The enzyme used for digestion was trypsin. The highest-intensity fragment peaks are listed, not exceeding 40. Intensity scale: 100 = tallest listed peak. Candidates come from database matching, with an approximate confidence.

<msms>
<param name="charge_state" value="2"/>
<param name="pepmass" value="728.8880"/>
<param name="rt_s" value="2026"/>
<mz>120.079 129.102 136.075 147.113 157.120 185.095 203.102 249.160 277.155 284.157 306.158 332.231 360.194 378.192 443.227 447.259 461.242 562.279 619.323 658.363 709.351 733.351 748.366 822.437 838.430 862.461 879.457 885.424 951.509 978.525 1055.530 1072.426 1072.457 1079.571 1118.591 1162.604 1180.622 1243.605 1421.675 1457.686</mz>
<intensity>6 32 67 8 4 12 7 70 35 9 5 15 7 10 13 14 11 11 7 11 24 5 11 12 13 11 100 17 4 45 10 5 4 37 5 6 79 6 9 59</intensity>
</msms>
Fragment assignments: 147.113 (y(1) +K); 332.231 (y(3) +GK); 447.259 (y(4) +D); 562.279 (y(5) +D); 709.351 (y(6) +F); 822.437 (y(7) +L); 879.457 (y(8) +G); 978.525 (y(9) +V); 1079.571 (y(10) +T); 1180.622 (y(11) +T); 277.155 (b(2) +YL); 129.102 (y(1)-H2O); 1162.604 (y(11)-H2O); 360.194 (b(3)-H2O); 461.242 (b(4)-H2O); 249.160 (a(2)); 203.102 (internal-TT); 120.079 (imm F); 136.075 (imm Y)
Peptide: YLTTVGLFDDGKK (99%)
Modified residues: none
Formula: C67H105N15O21
Backbone bonds with an ion: 10 of 12
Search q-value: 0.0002
Peptide ends: one end was not made by the enzyme
Residues the ladder does not order: Y1-L2, G11-K12